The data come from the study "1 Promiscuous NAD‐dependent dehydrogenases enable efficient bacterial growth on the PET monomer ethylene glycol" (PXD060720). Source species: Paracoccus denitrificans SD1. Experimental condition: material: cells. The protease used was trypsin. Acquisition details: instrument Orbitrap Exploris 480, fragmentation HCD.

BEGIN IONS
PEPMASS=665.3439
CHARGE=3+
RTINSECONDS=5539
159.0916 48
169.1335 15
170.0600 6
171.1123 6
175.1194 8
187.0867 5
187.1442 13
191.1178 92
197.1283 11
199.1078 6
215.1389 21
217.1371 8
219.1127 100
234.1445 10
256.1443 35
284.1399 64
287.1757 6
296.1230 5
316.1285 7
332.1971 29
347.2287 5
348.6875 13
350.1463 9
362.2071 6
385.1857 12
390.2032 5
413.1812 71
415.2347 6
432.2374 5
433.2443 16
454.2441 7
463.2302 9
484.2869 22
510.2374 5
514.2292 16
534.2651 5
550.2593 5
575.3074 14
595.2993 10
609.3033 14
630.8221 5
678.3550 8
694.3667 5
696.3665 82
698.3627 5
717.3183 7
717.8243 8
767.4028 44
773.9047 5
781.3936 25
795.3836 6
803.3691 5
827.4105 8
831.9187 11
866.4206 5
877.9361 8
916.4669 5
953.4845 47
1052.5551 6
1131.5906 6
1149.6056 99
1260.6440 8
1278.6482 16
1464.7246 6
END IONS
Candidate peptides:
* AFLTPWEPVWAPDHLSK (prob. 99%)
Modifications: none
Monoisotopic mass: 1993.0098 Da
Bond coverage: 13 of 16
Protein match: GCN5-related N-acetyltransferase (Pden_4313, A1BA33)
Location: 37-53
Species: Paracoccus denitrificans
Order taken from the database: A1-F2, P12-D13, S16-K17
Assigned peaks:
- Imm-W, 159.0916
- PV-CO internal, 169.1335
- TP-CO internal, 171.1123
- LT-CO internal, 187.1442
- a2, 191.1178
- PV internal, 197.1283
- TP internal, 199.1078
- LT internal, 215.1389
- b2, 219.1127
- y2, 234.1445
- PW-CO internal, 256.1443
- PW internal, 284.1399
- WE internal, 316.1285
- b3, 332.1971
- y3, 347.2287
- y6^2, 348.6875
- PDH internal, 350.1463
- FLT internal, 362.2071
- TPW internal, 385.1857
- PWE internal, 413.1812
- b4-H2O, 415.2347
- b4, 433.2443
- PVWA internal, 454.2441
- PDHL internal, 463.2302
- y4, 484.2869
- PWEP internal, 510.2374
- TPWE internal, 514.2292
- PDHLS internal, 550.2593
- y10^2, 575.3074
- PWEPV internal, 609.3033
- y11-H2O^2, 630.8221
- y6-H2O, 678.3550
- y6, 696.3665
- b6-H2O, 698.3627
- y7, 767.4028
- y13^2, 781.3936
- PWEPVW internal, 795.3836
- b7-H2O, 827.4105
- y14^2, 831.9187
- y8, 953.4845
- y9, 1052.5551
- y10-H2O, 1131.5906
- y10, 1149.6056
- y11-H2O, 1260.6440
- y11, 1278.6482
- y12, 1464.7246